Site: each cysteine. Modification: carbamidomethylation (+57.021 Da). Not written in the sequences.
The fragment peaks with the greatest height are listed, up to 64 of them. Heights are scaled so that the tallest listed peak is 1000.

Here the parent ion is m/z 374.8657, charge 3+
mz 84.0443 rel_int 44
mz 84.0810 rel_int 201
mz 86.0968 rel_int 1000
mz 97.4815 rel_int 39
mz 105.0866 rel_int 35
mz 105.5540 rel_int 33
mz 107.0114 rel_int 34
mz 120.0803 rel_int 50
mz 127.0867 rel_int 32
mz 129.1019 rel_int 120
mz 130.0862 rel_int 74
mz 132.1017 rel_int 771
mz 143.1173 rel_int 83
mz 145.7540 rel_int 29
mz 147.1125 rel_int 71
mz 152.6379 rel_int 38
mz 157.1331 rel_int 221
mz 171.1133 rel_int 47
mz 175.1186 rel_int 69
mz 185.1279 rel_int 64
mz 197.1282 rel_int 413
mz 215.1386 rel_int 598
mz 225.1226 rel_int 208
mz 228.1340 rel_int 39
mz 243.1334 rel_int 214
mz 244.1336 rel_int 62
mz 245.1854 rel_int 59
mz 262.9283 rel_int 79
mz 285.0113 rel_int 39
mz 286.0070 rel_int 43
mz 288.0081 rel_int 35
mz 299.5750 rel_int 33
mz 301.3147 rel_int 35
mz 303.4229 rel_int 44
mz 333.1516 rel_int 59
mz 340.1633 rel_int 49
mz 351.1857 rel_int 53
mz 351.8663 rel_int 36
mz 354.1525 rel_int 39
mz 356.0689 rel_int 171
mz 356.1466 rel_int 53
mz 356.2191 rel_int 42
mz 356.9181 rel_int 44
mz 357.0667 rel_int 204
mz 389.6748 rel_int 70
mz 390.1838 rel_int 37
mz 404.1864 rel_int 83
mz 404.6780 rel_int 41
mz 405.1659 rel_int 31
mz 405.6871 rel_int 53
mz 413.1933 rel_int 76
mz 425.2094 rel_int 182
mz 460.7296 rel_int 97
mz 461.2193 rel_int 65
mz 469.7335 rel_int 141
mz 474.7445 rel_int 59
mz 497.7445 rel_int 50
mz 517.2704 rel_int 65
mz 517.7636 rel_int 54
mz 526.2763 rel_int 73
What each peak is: nothing assigned
Ranking: unassigned

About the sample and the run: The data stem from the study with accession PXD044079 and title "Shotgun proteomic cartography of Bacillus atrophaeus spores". Sample: Bacillus atrophaeus ATCC 9372. Sample details: strain: ATCC 9372; material: spores; extract: SDS-PAGE single band, trypsin digest. The protease here was trypsin. Data were collected on Q Exactive HF.